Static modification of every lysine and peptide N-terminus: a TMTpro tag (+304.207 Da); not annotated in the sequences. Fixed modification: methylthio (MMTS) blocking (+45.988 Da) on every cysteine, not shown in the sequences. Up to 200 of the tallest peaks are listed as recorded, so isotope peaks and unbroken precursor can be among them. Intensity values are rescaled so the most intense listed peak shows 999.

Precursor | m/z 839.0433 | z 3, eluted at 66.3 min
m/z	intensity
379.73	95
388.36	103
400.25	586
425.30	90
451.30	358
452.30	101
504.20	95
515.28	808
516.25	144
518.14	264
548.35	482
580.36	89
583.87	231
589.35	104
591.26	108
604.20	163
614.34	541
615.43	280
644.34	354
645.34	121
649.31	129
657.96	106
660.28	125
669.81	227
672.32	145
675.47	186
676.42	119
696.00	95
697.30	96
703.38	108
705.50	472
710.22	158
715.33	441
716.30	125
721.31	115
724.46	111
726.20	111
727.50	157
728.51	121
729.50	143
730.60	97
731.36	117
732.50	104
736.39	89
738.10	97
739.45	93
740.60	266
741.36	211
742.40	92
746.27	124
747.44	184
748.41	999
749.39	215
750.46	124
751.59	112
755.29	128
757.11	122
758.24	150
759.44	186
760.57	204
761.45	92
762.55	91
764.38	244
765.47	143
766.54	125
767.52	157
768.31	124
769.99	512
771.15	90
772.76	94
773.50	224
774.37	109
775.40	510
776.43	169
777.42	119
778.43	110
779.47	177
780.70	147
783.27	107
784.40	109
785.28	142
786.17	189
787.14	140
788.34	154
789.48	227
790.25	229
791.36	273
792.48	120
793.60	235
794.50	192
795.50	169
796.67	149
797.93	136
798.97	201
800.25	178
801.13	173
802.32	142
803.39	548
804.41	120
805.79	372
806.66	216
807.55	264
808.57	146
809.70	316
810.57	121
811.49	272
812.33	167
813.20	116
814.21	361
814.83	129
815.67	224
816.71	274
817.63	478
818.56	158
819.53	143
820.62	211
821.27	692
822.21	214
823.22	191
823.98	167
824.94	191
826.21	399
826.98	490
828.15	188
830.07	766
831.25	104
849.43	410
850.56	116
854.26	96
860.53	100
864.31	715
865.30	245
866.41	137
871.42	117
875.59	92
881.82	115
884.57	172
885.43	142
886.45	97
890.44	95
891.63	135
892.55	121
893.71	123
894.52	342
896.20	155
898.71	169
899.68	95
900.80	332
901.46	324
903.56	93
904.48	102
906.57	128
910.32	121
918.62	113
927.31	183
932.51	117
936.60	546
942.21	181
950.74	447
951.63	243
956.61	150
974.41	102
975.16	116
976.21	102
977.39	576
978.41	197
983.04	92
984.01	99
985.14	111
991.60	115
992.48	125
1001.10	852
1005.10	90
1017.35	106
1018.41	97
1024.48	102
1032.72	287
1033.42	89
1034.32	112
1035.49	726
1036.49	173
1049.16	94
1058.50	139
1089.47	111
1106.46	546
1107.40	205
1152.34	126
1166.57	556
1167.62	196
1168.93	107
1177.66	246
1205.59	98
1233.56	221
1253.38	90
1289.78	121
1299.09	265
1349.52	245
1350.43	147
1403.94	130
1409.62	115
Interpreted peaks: 748.41 = b4 | 1001.10 = b16++ | 515.28 = y4 | 1035.49 = b7 | 864.31 = y7 | 400.25 = y3 | 977.39 = y8 | 1166.57 = b8 | 1106.46 = y9 | 936.60 = b15++ | 769.99 = b12++ | 548.35 = b2 | 817.63 = b13-H2O++ | 705.50 = b11++ | 715.33 = y6 | 849.43 = b5 | 826.21 = b13++ | 805.79 = y14++ | 644.34 = y5 | 900.80 = b14++ | 865.30 = y7 isotope | 1349.52 = y12 | 669.81 = b10++ | 749.39 = b4 isotope | 1107.40 = y9 isotope | 978.41 = y8 isotope | 1167.62 = b8 isotope | 675.47 = y12++ | 1036.49 = b7 isotope | 884.57 = y16++ | 1350.43 = y12 isotope | 516.25 = y4 isotope | 649.31 = b3 | 906.57 = b6 | 716.30 = y6 isotope | 645.34 = y5 isotope | 850.56 = b5 isotope | 1409.62 = b11 | 589.35 = y10++
Possible identities:
#1 ENTVTGEMN[+0.9840]GAELCAEDPQR, 0.95
Elemental formula: C94[13C]7H164N26[15N]2O40S3
Mass error: +3.3 ppm
Share of listed intensity explained: 35%
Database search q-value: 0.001
Organism: Homo sapiens
Residues the ladder does not order: E1-N2, N9-G10, P18-R20

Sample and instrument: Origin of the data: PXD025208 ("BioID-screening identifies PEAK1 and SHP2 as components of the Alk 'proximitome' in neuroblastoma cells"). Material from Homo sapiens was analysed. The study used BioID proximity labelling to identify proteins near the receptor tyrosine kinase ALK in neuroblastoma cells. Cells expressing inducible ALK-BirA* fusions were stimulated with ALKAL ligands with or without the ALK inhibitor lorlatinib. Biotinylated proteins were pulled down and quantified by TMT multiplexing. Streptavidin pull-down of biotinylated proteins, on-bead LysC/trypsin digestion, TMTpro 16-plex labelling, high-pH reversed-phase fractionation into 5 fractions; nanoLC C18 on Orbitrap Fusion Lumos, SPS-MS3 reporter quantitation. The peptides result from digestion with trypsin. Note that the data were acquired on Orbitrap Fusion Lumos with CID fragmentation. Low-resolution MS/MS; allow 0.5 m/z on fragment masses.